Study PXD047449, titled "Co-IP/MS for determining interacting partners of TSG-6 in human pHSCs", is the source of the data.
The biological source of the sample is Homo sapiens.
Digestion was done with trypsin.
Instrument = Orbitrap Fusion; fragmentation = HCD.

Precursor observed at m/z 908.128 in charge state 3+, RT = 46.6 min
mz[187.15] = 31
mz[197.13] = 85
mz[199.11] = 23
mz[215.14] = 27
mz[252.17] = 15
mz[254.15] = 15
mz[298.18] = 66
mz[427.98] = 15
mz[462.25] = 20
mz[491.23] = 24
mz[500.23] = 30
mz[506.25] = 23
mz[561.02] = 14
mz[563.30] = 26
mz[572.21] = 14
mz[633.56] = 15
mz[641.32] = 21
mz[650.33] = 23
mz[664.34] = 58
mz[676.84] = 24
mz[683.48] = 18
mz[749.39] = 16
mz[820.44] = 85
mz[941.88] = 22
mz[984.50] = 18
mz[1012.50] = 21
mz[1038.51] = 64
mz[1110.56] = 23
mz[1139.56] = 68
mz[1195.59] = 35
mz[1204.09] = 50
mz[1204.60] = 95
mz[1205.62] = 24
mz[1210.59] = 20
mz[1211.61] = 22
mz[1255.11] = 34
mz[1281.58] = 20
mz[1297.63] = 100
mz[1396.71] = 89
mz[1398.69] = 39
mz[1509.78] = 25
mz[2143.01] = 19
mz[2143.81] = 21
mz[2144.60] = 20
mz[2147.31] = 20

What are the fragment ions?
y3 (462.25), y4 (563.30), y5 (664.34), y7 (820.44), y9 (1038.51), y10 (1139.56), y11 (1210.59), y12 (1297.63), y13 (1396.71), y14 (1509.78), y22(2+) (1204.09), b2 (215.14), b2-H2O (197.13), b3-H2O (298.18), b11-H2O (1195.59), b21-NH3 (2143.01), a2 (187.15), int(TP) (199.11), y22(2+) isotope (1204.60)

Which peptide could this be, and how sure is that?
LTTPTYGDLNHLVSATMSGVTTC(+71.04)LR (confident, 99%)

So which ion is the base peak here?
Ion y12 is the peak at m/z 1297.63: the last 12 residues (SATMSGVTTCLR), charge 1+.

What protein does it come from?
Tubulin beta-4A chain (TUBB4A, P04350), residues 217 to 241 (other genes whose proteins hold it: 4).